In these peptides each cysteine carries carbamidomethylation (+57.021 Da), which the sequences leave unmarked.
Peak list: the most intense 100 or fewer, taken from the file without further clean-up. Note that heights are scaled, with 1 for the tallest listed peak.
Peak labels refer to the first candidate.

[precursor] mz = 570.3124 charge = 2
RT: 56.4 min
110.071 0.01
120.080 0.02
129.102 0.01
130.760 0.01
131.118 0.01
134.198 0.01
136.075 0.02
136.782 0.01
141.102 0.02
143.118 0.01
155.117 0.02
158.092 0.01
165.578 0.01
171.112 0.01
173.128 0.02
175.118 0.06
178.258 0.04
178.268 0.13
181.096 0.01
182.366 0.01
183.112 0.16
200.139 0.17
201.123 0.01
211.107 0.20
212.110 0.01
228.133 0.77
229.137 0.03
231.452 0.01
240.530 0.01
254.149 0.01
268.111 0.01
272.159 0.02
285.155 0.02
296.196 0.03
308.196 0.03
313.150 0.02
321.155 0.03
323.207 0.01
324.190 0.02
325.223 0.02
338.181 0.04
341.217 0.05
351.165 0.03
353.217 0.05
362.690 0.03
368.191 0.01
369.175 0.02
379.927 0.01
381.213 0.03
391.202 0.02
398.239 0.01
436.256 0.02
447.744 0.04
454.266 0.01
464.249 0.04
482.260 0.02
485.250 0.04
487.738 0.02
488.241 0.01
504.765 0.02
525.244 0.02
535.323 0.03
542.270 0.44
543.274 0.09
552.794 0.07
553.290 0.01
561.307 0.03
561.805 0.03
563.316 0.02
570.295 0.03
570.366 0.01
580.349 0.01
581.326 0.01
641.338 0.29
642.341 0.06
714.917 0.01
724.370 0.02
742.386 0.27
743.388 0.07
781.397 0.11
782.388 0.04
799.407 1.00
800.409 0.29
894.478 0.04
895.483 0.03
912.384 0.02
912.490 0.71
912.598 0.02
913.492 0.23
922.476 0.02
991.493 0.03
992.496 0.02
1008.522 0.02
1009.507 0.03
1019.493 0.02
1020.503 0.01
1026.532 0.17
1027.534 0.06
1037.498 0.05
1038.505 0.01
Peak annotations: 175.118 y_1, 338.181 y_2, 485.250 y_3, 542.270 y_4, 641.338 y_5, 742.386 y_6, 799.407 y_7, 912.490 y_8, 1026.532 y_9, 228.133 b_2, 341.217 b_3, 398.239 b_4, 158.092 y_1-NH3, 321.155 y_2-NH3, 525.244 y_4-NH3, 724.370 y_6-H2O, 362.690 y_6-H2O^2, 781.397 y_7-H2O, 782.388 y_7-NH3, 391.202 y_7-H2O^2, 894.478 y_8-H2O, 447.744 y_8-H2O^2, 1008.522 y_9-H2O, 1009.507 y_9-NH3, 504.765 y_9-H2O^2, 211.107 b_2-NH3, 323.207 b_3-H2O, 324.190 b_3-NH3, 381.213 b_4-NH3, 482.260 b_5-NH3, 580.349 b_6-H2O, 581.326 b_6-NH3, 200.139 a_2, 561.307 parent-H2O^2, 561.805 parent-NH3^2, 143.118 int LG-CO, 171.112 int LG, 173.128 int TV-CO, 183.112 int TV-H2O, 201.123 int TV, 254.149 int LGT-H2O, 272.159 int LGT, 285.155 int NLG, 120.080 imm. F, 136.075 imm. Y, 212.110 b_2-NH3 isotope, 229.137 b_2 isotope, 543.274 y_4 isotope, 642.341 y_5 isotope, 743.388 y_6 isotope, 800.409 y_7 isotope, 895.483 y_8-H2O isotope, 913.492 y_8 isotope, 1027.534 y_9 isotope
Rank 1: LNLGTVGFYR, confident
Molecular formula: C53H82N14O14 | Calculated monoisotopic mass: 1138.6135 Da | Precursor error: -2.8 ppm | Backbone bonds with an ion: 9 of 9 | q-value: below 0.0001 | Source protein: Aminopeptidase (NPEPPS, A0A2I3LFH5) | Residues: 579-588 | Neutral mass: 1138.610 Da | Stretches of unproven order: none

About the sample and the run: Baboons were injected in the striatum with small or large alpha-synuclein proteopathic seeds purified from Parkinson's disease brains to study prion-like spreading in primates. Proteomics of the putamen (local) and entorhinal cortex (distant) was performed to assess temporal and spatial responses to seed injection. Sample conditions: organism: Papio (baboon). Proteolytic enzyme: trypsin. The mass spectrometer used was Orbitrap Fusion Lumos, with HCD as the fragmentation method.